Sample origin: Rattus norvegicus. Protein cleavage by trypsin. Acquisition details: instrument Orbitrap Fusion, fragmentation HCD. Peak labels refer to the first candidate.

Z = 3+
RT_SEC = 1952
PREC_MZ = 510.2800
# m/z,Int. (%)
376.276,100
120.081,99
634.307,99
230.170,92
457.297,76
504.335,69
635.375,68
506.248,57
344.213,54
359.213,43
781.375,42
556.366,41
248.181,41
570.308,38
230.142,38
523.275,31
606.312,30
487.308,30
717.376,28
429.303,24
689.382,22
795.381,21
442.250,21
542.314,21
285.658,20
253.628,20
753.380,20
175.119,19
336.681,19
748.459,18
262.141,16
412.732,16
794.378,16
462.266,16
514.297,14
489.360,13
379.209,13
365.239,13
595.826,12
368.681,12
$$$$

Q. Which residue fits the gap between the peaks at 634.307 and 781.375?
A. Observed difference: 147.068. Matching residue: phenylalanine (F). Residue mass: 147.068.

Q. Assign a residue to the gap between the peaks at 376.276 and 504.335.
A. It works out to 128.059, which fits glutamine (Q) (residue mass 128.059).

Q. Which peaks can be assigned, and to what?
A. 376.276 (y1) | 504.335 (y2) | 635.375 (y3) | 748.459 (y4) | 359.213 (b1) | 506.248 (b2) | 634.307 (b3) | 781.375 (b4) | 487.308 (y2-NH3) | 442.250 (b2-CH4SO) | 570.308 (b3-CH4SO) | 717.376 (b4-CH4SO) | 606.312 (a3) | 753.380 (a4) | 120.081 (imm(F)) | 230.170 (tag ion)

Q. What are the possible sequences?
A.
1) (+229.16)-EM(+15.99)QFLMQK(+229.16) 0.99

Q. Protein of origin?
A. Microtubule-associated protein 1A (Map1a, P34926), residues 211 to 218 (not unique: other genes encoding it, 2).

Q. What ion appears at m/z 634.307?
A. m/z 634.307 is labelled b3, which refers to the first 3 residues (EMQ), charge 1+.

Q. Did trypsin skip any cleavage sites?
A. It has none.

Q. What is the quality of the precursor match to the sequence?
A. The m/z should be 510.2804 in theory, so the error is -0.9 ppm.